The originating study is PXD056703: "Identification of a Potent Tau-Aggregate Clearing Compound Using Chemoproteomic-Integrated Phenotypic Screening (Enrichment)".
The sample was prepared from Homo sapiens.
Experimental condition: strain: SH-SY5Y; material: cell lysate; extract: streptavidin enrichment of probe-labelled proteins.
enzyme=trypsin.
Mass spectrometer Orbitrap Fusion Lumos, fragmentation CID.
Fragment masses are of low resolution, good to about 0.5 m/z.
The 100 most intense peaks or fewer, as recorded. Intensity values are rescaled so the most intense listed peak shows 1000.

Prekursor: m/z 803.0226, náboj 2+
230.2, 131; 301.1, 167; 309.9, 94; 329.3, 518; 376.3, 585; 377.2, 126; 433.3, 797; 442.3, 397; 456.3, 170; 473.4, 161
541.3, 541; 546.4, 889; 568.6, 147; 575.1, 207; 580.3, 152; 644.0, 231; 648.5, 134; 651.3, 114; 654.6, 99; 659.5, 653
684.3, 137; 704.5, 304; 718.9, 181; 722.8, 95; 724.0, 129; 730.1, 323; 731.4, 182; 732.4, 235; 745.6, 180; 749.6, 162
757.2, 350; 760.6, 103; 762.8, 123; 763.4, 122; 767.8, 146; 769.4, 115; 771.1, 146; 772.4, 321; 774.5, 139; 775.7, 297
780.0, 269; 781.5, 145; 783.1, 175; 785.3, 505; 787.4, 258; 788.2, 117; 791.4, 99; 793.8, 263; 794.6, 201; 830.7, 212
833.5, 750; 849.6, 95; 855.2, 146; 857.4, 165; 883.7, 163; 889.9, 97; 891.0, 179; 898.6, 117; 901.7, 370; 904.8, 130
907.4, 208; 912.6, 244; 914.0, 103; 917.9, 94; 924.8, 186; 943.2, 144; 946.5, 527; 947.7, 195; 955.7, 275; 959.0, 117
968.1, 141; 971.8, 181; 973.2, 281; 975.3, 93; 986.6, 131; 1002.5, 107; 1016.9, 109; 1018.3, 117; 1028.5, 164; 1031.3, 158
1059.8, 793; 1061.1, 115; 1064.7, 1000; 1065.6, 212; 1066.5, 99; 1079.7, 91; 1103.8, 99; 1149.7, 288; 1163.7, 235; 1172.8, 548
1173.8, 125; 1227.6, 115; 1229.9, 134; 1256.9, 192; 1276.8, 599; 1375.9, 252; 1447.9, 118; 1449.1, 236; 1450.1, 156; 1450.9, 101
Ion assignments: y1 at 376.3, y2 at 433.3, y3 at 546.4, y4 at 659.5, y5 at 772.4, y6 at 901.7, y7 at 1064.7, y8 at 1163.7, y9 at 1276.8, b1 at 329.3, b2 at 442.3, b3 at 541.3, b4 at 704.5, b5 at 833.5, b6 at 946.5, b7 at 1059.8, b8 at 1172.8, b9 at 1229.9, y1 isotope at 377.2, b6 isotope at 947.7, y7 isotope at 1065.6, b8 isotope at 1173.8
Rank 1: [TMT6plex]-VLVYELLLGK[TMT6plex] - confident, 99%
Elemental formula: C72[13C]8H135N13[15N]2O18 | Calculated monoisotopic mass: 1604.0319 Da | Precursor mass error: -0.8 ppm | Cleavages seen: 9 of 9 | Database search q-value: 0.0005 | Order not fixed by the main ion series: none